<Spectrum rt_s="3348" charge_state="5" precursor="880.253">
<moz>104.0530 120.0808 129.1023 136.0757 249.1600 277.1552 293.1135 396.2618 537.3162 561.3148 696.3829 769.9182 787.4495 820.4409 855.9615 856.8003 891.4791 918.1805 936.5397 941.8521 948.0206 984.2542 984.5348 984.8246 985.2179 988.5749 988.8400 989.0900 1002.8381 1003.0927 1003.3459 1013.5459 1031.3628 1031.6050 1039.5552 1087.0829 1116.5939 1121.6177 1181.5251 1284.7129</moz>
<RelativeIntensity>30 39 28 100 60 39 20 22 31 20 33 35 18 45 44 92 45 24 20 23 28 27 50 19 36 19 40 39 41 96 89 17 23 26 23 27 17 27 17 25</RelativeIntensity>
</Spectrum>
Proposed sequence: LYTSPEDMLMTYEALAPLGKFMLAATFGNVHGVYKPGHVK (90%)
Mods: none | Calculated monoisotopic mass: 4396.2098 Da | Share of listed intensity explained: 61% | Source protein: Fructose-bisphosphate aldolase (Amuc_0721, B2UQ23) | Location: 182-221 | Organism: Akkermansia muciniphila | Order not shown by the fragments: L1-Y2, T3-L9, T11-E13, L15-A16, P17-K20, G28-V30, H31-K35, P36-K40
Peak assignments: 104.05 -> Imm-M; 120.08 -> Imm-F; 129.10 -> y1-H2O; 136.08 -> Imm-Y; 249.16 -> a2; 277.16 -> b2; 293.11 -> int YE; 396.26 -> int PLGK; 537.32 -> y5; 561.31 -> y10++; 696.38 -> y13++; 769.92 -> y14++; 820.44 -> y15++; 855.96 -> y16++; 856.80 -> y24+++; 891.48 -> y17++; 918.18 -> y26+++; 941.85 -> y27+++; 948.02 -> y18++; 1013.55 -> y19++; 1087.08 -> y20++; 1116.59 -> y31+++; 1121.62 -> y10; 1181.53 -> b10; 1284.71 -> y24++

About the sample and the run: organism=Akkermansia muciniphila ATCC BAA-835. Sample conditions: strain: MucT (ATCC BAA-835); material: cells; medium: basal medium; treatment: vehicle control; time: 21 h. Proteins were proteolysed with trypsin. The mass spectrometer used was Orbitrap Exploris 480, with HCD as the fragmentation method.